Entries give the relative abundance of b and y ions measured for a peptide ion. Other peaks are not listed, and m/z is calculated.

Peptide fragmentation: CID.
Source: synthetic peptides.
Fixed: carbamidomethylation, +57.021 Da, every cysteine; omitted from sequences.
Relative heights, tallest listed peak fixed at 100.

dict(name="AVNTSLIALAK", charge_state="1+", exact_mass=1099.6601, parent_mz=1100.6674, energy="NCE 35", masses=[331.234,386.203,402.271,473.235,515.355,586.320,628.439,699.404,715.471,770.441,816.519,883.525,930.562,954.562,1029.630], heights=[3.4,9.0,46.6,4.3,46.6,28.4,23.1,39.2,16.4,100.0,14.2,67.1,26.4,43.9,1.7], label=["y3+","b4+","y4+","b5+","y5+","b6+","y6+","b7+","y7+","b8+","y8+","b9+","y9+","b10+","y10+"])

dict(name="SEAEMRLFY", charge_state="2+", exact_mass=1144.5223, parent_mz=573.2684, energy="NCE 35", masses=[182.081,217.082,288.119,329.150,352.655,365.191,409.197,417.162,429.713,442.234,465.231,482.731,529.752,548.202,598.335,704.303,729.375,817.387,858.418,929.455,964.456,1058.498], heights=[28.2,22.3,9.8,31.9,1.0,0.1,4.7,13.2,0.5,7.4,8.7,83.3,3.1,7.5,15.4,17.9,27.4,47.2,18.3,54.1,100.0,0.2], label=["y1+","b2+","b3+","y2+","b6++","y5++","b7++","b4+","y6++","y3+","y7++","b8++","y8++","b5+","y4+","b6+","y5+","b7+","y6+","y7+","b8+","y8+"])

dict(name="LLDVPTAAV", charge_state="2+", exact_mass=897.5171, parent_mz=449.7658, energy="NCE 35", masses=[189.123,227.175,260.160,342.202,361.208,441.271,458.261,538.324,557.329,639.371,672.356,710.408,781.445,785.440], heights=[4.1,2.7,1.2,2.3,3.1,100.0,72.4,2.0,1.5,11.2,2.5,8.4,26.1,0.5], label=["y2+","b2+","y3+","b3+","y4+","b4+","y5+","b5+","y6+","b6+","y7+","b7+","b8+","y8+"])

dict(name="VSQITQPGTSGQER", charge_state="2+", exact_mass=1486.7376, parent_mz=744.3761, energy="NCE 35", masses=[304.162,315.166,416.201,428.250,432.220,480.231,489.242,529.298,576.274,587.297,651.326,657.357,677.321,694.842,734.343,754.409,811.431,831.396,912.479,959.454,999.511,1056.532,1060.502,1173.586,1184.591,1301.644,1313.633], heights=[0.5,2.7,0.4,5.5,0.6,0.1,3.5,5.1,5.0,0.9,5.1,40.7,1.7,1.1,3.2,0.3,0.8,100.0,2.7,12.0,2.0,0.4,15.5,3.1,0.8,0.1,1.2], label=["y2+","b3+","y8++","b4+","y3+","y9++","y4+","b5+","y5+","y11++","y12++","b6+","y6+","y13++","y7+","b7+","b8+","y8+","b9+","y9+","b10+","b11+","y10+","y11+","b12+","y12+","b13+"])

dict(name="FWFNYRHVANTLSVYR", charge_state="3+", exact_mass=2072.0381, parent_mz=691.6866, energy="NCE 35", masses=[219.129,319.187,334.155,338.182,426.732,437.251,457.719,462.251,481.223,511.785,524.283,526.248,575.783,595.266,611.301,637.367,658.365,668.323,718.847,738.414,739.897,758.330,775.389,796.918,852.457,868.439,870.452,914.431,923.495,949.970,963.492,1022.563,1051.490,1150.558,1159.622,1221.595,1436.686], heights=[0.8,0.2,9.4,1.3,0.7,1.2,1.7,1.2,1.4,1.5,10.3,11.9,19.0,3.7,24.2,15.4,14.4,20.5,10.2,15.6,8.5,1.9,7.5,22.6,22.8,2.4,100.0,6.0,24.8,15.7,6.9,3.1,6.6,0.6,1.5,0.9,0.2], label=["y3++","y5++","b2+","y2+","y7++","y3+","b6++","y8++","b3+","y9++","y4+","b7++","b8++","b4+","b9++","y5+","y11++","b10++","b11++","y6+","y12++","b5+","b12++","y13++","y7+","b14++","y14++","b6+","y8+","b15++","y15++","y9+","b7+","b8+","y10+","b9+","b11+"])

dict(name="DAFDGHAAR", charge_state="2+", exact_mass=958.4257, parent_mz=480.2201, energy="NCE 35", masses=[175.119,187.071,227.630,246.156,256.140,313.654,317.193,334.140,357.646,387.188,393.164,422.707,449.167,454.252,506.188,511.274,626.300,643.247,714.284,773.369,785.321,844.406], heights=[6.1,12.0,2.2,5.9,6.8,25.6,11.6,7.9,0.8,100.0,1.4,34.0,21.0,10.2,0.9,18.3,87.5,6.0,4.2,14.8,3.6,0.1], label=["y1+","b2+","y4++","y2+","y5++","y6++","y3+","b3+","b7++","y7++","b8++","y8++","b4+","y4+","b5+","y5+","y6+","b6+","b7+","y7+","b8+","y8+"])

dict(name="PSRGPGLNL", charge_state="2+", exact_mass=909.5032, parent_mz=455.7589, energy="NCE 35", masses=[132.102,185.092,199.611,246.145,248.137,276.648,333.190,341.193,359.229,363.716,390.212,398.215,407.233,416.250,495.267,513.303,552.289,570.325,665.373,726.426,779.416,813.458], heights=[1.1,2.0,0.1,15.6,0.1,0.9,18.6,10.8,7.1,0.5,100.0,6.8,0.7,0.8,2.5,4.4,7.9,6.3,59.1,7.5,10.5,10.8], label=["y1+","b2+","b4++","y2+","b5++","b6++","b7++","b3+","y3+","y7++","b8++","b4+","y8++","y4+","b5+","y5+","b6+","y6+","b7+","y7+","b8+","y8+"])